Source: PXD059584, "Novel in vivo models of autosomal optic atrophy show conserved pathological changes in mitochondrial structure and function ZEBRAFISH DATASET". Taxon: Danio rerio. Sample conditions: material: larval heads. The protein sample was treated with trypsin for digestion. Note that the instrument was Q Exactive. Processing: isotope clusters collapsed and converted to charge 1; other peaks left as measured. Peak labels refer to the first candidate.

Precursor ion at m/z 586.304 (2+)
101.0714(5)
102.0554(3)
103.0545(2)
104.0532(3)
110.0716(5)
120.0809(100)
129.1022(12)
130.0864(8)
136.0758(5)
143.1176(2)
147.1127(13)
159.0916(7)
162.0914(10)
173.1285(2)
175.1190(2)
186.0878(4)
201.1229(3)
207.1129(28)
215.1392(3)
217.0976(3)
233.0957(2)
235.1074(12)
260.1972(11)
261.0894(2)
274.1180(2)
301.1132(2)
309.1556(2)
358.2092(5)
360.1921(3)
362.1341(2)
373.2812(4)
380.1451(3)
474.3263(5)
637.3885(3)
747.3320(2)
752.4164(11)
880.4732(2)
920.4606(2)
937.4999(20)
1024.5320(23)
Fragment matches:
147.1127	y1
260.1972	y2
373.2812	y3
474.3263	y4
637.3885	y5
752.4164	y6
880.4732	y7
937.4999	y8
1024.5320	y9
235.1074	b2
129.1022	y1-H2O
130.0864	y1-NH3
920.4606	y8-NH3
217.0976	b2-H2O
274.1180	b3-H2O
207.1129	a2
186.0878	int(GQ)
215.1392	int(TL)
301.1132	int(GQD)
362.1341	int(DYT-H2O)
380.1451	int(DYT)
101.0714	Q immonium
120.0809	F immonium
136.0758	Y immonium
What it could be:
1. FSGQDYTLLK (0.99)
Modifications: none; Monoisotopic mass: 1170.5921 Da; Matched intensity: 84%; Backbone bonds with an ion: 9 of 9; Protein match: Calpain-3 (capn3a, A0A8M6Z1H5); Taxon: Danio rerio; Observed mass: 1170.593 Da; Residues whose order the peaks leave open: none